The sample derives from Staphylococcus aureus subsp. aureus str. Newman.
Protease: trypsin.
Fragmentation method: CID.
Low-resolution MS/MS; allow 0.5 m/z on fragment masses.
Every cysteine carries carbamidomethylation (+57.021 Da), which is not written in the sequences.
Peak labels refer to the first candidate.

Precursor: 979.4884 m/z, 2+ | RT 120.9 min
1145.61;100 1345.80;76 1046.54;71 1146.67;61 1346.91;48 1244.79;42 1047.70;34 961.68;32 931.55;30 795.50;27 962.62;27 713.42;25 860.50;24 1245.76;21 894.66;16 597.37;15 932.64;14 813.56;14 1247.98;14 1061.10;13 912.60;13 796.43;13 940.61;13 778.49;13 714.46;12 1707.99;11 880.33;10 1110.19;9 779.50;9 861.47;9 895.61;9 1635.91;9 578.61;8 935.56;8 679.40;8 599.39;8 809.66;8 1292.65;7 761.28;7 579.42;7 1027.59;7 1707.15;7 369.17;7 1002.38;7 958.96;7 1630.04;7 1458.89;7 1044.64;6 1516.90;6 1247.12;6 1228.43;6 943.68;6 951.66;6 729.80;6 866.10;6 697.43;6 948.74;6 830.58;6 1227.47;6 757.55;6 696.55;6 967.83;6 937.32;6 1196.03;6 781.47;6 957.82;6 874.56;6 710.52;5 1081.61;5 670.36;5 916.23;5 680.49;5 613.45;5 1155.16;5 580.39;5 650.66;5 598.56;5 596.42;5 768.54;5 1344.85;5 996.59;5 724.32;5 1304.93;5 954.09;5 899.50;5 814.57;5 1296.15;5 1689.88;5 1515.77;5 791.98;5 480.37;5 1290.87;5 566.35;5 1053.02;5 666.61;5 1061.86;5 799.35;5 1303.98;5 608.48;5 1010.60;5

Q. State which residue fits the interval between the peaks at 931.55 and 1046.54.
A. The residue mass of aspartate (D) is 115.03, which matches the gap of 114.99.

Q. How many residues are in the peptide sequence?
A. A total of 18 residues.

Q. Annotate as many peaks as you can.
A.
1145.61,y10
1345.80,y12
1046.54,y9
1146.67,y10 isotope
1346.91,y12 isotope
1244.79,y11
1047.70,y9 isotope
931.55,y8
795.50,b8-H2O
713.42,y6
860.50,y7
1245.76,b12
894.66,b9-H2O
932.64,y8 isotope
813.56,b8
912.60,b9
714.46,b7
880.33,y16²⁺
861.47,y7 isotope
895.61,b9-H2O isotope
1635.91,b15
599.39,y5
1027.59,b10
1630.04,y15
1458.89,y13
697.43,b7-NH3
1081.61,b11-NH3
613.45,b6
596.42,b6-NH3
814.57,b8 isotope
1689.88,b16-NH3
1010.60,b10-NH3

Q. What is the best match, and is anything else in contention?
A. AQENGLTVVDAFNFEAPK[Label:13C(6)15N(2)] - near certain

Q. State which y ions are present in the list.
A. y5, y6, y7, y8, y9, y10, y11, y12, y13, y15 and y16.

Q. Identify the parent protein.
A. Large ribosomal subunit protein uL4 (rplD, A6QJ91), residues 118 to 135.